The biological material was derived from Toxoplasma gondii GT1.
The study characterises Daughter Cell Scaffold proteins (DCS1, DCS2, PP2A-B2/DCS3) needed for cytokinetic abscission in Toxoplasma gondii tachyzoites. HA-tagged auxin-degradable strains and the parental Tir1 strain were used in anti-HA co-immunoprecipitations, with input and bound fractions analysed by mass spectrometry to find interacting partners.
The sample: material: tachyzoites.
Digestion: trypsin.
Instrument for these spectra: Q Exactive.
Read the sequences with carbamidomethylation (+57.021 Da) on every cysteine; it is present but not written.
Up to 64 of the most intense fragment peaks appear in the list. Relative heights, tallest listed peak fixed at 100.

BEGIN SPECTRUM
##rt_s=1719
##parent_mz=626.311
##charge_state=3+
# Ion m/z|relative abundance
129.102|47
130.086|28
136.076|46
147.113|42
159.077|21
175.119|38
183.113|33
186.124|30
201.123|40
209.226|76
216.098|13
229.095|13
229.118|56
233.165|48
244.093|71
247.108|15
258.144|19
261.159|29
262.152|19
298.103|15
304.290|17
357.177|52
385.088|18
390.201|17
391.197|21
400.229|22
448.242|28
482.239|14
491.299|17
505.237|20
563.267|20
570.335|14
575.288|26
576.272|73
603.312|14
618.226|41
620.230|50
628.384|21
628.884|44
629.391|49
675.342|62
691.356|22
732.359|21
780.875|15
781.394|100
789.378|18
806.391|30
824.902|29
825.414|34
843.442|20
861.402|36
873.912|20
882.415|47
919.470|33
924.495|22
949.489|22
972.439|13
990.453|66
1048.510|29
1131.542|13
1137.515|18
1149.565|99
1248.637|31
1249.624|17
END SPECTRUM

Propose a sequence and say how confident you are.
IDANNTVTELDKDTAEK
Posterior probability: 99%
Close rivals: none in contention

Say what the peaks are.
* 129.102 = y1-H2O
* 130.086 = y1-NH3
* 147.113 = y1
* 201.123 = a2
* 229.118 = b2
* 258.144 = y2-H2O
* 448.242 = y4
* 563.267 = y5
* 575.288 = y10++
* 675.342 = y12++
* 691.356 = y6
* 732.359 = y13++
* 780.875 = y14-NH3++
* 789.378 = y14++
* 806.391 = y7
* 824.902 = y15++
* 873.912 = y16-NH3++
* 882.415 = y16++
* 919.470 = y8
* 1048.510 = y9
* 1131.542 = y10-H2O
* 1149.565 = y10
* 1248.637 = y11

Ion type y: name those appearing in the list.
y1, y4, y5, y6, y7, y8, y9, y10, y11, y12, y13, y14, y15 and y16.